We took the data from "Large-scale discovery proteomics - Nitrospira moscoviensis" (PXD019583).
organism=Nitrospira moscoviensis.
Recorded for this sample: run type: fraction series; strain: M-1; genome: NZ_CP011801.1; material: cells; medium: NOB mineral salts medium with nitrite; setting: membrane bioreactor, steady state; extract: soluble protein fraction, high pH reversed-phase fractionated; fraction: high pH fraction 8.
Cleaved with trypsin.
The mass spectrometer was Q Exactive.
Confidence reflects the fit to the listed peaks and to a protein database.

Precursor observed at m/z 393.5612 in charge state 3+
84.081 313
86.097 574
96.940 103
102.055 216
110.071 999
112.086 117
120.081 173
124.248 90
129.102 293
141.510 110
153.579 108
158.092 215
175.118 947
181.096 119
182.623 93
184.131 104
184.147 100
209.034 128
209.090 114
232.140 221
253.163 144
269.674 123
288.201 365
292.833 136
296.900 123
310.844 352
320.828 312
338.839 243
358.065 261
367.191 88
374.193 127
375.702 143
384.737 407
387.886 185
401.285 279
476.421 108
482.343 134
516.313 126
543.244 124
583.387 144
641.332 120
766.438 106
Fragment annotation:
86.097 L/I immonium
102.055 E immonium
110.071 H immonium
112.086 R-NH3 immonium
158.092 y1-NH3
175.118 y1
253.163 b2-NH3
269.674 y4^2
288.201 y2
387.886 p-NH3^3
401.285 y3
641.332 b5
Potential peptides:
#1 LRQENHLLR - 98%
Mods: none
Molecular formula: C50H87N19O14
Calculated monoisotopic mass: 1177.6680 Da
Matched intensity: 46%
Backbone bonds with an ion: 4 of 8
Protein's organism: Nitrospira moscoviensis